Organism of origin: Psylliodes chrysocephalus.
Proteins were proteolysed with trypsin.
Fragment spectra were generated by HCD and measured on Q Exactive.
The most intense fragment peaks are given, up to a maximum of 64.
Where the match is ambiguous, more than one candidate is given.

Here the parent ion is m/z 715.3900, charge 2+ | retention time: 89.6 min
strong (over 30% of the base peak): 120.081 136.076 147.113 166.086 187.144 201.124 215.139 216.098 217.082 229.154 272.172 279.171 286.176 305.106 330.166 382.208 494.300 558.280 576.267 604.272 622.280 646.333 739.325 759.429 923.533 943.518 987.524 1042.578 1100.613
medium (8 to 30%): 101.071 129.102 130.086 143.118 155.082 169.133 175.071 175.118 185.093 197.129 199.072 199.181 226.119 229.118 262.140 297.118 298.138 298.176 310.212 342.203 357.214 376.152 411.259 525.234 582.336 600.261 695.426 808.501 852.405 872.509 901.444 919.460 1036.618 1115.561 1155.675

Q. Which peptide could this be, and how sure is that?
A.
* TDLLDILNM(+15.99)IPR (very strong)

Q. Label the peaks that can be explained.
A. 175.118 = y1; 272.172 = y2; 646.333 = y5; 759.429 = y6; 872.509 = y7; 987.524 = y8; 1100.613 = y9; 217.082 = b2; 330.166 = b3; 558.280 = b5; 582.336 = y5-CH4SO; 808.501 = y7-CH4SO; 923.533 = y8-CH4SO; 1036.618 = y9-CH4SO; 199.072 = b2-H2O; 342.203 = DLL internal

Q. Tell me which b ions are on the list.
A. b2, b3 and b5.

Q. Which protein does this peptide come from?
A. Uncharacterized protein (PSYICH_LOCUS13462, A0A9P0GL72), residues 42 to 53.

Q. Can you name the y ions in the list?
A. y1, y2, y5, y6, y7, y8 and y9.

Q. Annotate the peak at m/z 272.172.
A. The signal at m/z 272.172 is annotated y2: the last 2 residues (PR), charge 1+.